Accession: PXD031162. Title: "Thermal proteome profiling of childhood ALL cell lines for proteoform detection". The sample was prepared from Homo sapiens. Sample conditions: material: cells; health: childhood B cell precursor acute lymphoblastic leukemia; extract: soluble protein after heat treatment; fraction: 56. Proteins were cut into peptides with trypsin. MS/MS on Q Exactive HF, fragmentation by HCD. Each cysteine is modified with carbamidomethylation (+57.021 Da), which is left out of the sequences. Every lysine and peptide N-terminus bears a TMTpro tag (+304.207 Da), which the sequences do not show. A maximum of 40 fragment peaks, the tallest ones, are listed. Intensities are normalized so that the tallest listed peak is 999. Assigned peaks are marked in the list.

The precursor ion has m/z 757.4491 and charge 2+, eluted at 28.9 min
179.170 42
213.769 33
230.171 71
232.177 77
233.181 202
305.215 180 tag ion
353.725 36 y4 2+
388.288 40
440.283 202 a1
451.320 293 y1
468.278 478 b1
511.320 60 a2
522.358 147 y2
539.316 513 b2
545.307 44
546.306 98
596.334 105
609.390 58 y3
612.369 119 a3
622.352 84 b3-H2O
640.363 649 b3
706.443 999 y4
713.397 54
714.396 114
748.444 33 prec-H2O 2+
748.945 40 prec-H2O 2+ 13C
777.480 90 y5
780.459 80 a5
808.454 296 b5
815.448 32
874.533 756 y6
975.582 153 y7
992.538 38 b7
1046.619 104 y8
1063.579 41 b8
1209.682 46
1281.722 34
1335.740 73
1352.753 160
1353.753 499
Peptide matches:
1. YATPAPSAK, probability 0.99
PTMs: only the fixed ones
Theoretical neutral mass: 1512.8797 Da
Matched intensity: 76%
From protein: Dihydropyrimidinase-related protein 1 (CRMP1, Q14194)
Position in protein: 512-520
Taxon: Homo sapiens
Measured neutral mass: 1512.884 Da